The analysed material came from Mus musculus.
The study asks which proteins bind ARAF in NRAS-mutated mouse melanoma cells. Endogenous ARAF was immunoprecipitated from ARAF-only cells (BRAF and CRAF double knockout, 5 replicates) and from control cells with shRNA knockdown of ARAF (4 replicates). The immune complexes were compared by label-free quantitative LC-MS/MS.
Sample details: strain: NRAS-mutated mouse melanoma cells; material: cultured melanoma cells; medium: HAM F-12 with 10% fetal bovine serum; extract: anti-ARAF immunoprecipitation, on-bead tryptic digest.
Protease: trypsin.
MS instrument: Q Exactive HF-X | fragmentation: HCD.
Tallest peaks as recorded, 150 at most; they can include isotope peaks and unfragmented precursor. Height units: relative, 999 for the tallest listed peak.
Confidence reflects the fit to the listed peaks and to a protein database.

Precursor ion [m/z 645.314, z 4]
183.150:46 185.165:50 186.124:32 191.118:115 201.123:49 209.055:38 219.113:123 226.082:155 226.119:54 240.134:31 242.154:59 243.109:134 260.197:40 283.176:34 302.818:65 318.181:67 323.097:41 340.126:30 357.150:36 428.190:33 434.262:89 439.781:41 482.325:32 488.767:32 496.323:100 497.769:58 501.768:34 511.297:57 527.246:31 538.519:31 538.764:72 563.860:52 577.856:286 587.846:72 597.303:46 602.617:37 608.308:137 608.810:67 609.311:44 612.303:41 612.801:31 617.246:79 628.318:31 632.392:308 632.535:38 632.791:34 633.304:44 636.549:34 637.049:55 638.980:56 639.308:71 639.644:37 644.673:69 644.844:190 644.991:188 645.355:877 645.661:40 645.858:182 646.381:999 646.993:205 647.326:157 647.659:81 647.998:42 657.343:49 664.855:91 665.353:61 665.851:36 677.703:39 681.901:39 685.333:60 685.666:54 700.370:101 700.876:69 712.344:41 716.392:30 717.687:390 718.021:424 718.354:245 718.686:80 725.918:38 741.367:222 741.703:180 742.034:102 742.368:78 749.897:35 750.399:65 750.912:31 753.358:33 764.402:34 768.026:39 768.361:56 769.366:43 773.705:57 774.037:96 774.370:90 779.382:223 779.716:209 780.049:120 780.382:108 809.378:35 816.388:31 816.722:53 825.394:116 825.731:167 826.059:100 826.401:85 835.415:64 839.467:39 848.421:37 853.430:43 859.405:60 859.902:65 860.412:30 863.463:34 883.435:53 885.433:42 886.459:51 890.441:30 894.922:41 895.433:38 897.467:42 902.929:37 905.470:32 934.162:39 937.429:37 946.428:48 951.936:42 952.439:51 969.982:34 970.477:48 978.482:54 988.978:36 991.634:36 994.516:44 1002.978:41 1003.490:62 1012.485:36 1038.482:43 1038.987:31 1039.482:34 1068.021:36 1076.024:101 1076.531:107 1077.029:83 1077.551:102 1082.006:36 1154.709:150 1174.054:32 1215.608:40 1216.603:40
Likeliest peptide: NQNAPDNRPEENFFSRLDSSLK, high
PTMs: none
Chemical formula: C109H168N34O39
Theoretical neutral mass: 2577.2208 Da
Protein match: Regulator of nonsense transcripts 2 (Upf2, A2AT37)
Residues: 147-168
Order not fixed by the main ion series: N1-Q2, N7-E11, N12-D18, L21-K22
Explained peaks:
b2-NH3: 226.082
b2: 243.109
y2: 260.197
b3-NH3: 340.126
b3: 357.150
b4: 428.190
y4: 434.262
y16+++: 646.993
y16+++ isotope: 647.326
y16+++ 2nd isotope: 647.659
y16+++ 3rd isotope: 647.998
y11++: 657.343
y17+++: 685.333
y17+++ isotope: 685.666
y18+++: 717.687
y18+++ isotope: 718.021
y18+++ 2nd isotope: 718.354
y18+++ 3rd isotope: 718.686
y19+++: 741.367
y19+++ isotope: 741.703
y19+++ 2nd isotope: 742.034
y19+++ 3rd isotope: 742.368
y20+++: 779.382
y20+++ isotope: 779.716
y20+++ 2nd isotope: 780.049
y20+++ 3rd isotope: 780.382
y16++: 969.982
y16++ isotope: 970.477
y18++: 1076.024
y18++ isotope: 1076.531
y18++ 2nd isotope: 1077.029